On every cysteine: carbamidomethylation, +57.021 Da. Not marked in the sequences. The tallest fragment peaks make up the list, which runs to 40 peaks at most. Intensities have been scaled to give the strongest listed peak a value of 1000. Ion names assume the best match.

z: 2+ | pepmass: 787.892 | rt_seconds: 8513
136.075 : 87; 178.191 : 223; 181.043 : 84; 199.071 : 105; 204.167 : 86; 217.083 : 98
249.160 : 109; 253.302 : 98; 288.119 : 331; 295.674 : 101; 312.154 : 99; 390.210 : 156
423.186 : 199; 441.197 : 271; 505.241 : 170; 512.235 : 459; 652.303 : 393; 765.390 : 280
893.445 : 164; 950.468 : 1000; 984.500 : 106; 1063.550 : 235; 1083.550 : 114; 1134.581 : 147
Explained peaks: 390.210: y3 | 505.241: y4 | 652.303: y5 | 765.390: y6 | 893.445: y7 | 950.468: y8 | 1063.550: y9 | 1134.581: y10 | 312.154: b3 | 441.197: b4 | 512.235: b5 | 423.186: b4-H2O | 199.071: int SE-H2O | 217.083: int SE | 288.119: int SEA
Peptide: [-18.0106]-ELSEALGQIFDSQR
Confidence in the match: favoured
Lower-ranked matches: -
Neutral mass: 1573.769 Da

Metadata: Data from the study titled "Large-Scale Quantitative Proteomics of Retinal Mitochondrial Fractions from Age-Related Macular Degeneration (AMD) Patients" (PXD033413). The material is from Homo sapiens. Experimental condition: material: retinal pigment epithelium, organelle-enriched fraction; clinical group: no AMD (Minnesota Grading System stage 1). For digestion, trypsin was used. Which instrument? Orbitrap Fusion Lumos.